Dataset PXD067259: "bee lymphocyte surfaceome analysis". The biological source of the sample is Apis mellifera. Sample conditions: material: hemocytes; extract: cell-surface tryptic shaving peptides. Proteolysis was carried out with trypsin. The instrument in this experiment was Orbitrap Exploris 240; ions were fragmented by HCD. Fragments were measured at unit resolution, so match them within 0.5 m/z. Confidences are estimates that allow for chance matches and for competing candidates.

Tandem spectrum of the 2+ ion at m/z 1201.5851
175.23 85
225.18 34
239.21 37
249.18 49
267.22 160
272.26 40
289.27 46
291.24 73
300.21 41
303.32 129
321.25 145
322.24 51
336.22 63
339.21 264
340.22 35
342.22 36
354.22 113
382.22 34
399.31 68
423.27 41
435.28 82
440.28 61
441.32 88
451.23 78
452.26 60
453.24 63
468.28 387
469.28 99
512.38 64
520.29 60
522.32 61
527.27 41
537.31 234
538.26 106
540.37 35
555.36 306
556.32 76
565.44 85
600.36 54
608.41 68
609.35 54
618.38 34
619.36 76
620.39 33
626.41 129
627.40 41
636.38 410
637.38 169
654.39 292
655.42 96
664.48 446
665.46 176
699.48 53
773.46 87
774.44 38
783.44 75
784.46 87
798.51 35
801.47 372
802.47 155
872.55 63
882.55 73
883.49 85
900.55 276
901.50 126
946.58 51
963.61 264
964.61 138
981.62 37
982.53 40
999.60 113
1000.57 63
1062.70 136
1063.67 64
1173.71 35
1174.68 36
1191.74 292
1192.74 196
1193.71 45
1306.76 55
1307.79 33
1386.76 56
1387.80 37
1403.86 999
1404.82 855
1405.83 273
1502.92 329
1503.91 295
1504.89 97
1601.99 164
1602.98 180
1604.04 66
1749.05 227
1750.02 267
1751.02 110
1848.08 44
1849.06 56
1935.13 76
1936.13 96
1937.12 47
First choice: NSHESVFVVPDEVPSDVLYNR 0.99
Monoisotopic mass: 2401.1550 Da
Precursor mass error: +0.3 ppm
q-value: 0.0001
Protein: Hexamerin 70b (Hex70b, Q6J4Q1)
Protein positions: 558-578
Species: Apis mellifera
Peak identities: 175.23 (y1), 289.27 (y2), 565.44 (y4), 664.48 (y5), 963.61 (y8), 1062.70 (y9), 1191.74 (y10), 1306.76 (y11), 1403.86 (y12), 1502.92 (y13), 1601.99 (y14), 1749.05 (y15), 1848.08 (y16), 1935.13 (y17), 339.21 (b3), 468.28 (b4), 555.36 (b5), 654.39 (b6), 801.47 (b7), 900.55 (b8), 999.60 (b9), 272.26 (y2-NH3), 435.28 (y3-NH3), 946.58 (y8-NH3), 1173.71 (y10-H2O), 1174.68 (y10-NH3), 1386.76 (y12-NH3), 321.25 (b3-H2O), 451.23 (b4-NH3), 537.31 (b5-H2O), 636.38 (b6-H2O), 783.44 (b7-H2O), 784.46 (b7-NH3), 882.55 (b8-H2O), 883.49 (b8-NH3), 981.62 (b9-H2O), 982.53 (b9-NH3), 440.28 (a4), 527.27 (a5), 626.41 (a6), 773.46 (a7), 872.55 (a8), 469.28 (b4 isotope), 556.32 (b5 isotope), 655.42 (b6 isotope), 665.46 (y5 isotope), 802.47 (b7 isotope), 901.50 (b8 isotope), 964.61 (y8 isotope), 1000.57 (b9 isotope), 1063.67 (y9 isotope), 1307.79 (y11 isotope), 1387.80 (y12-NH3 isotope), 1404.82 (y12 isotope), 1503.91 (y13 isotope), 1602.98 (y14 isotope), 1750.02 (y15 isotope), 1849.06 (y16 isotope), 1936.13 (y17 isotope)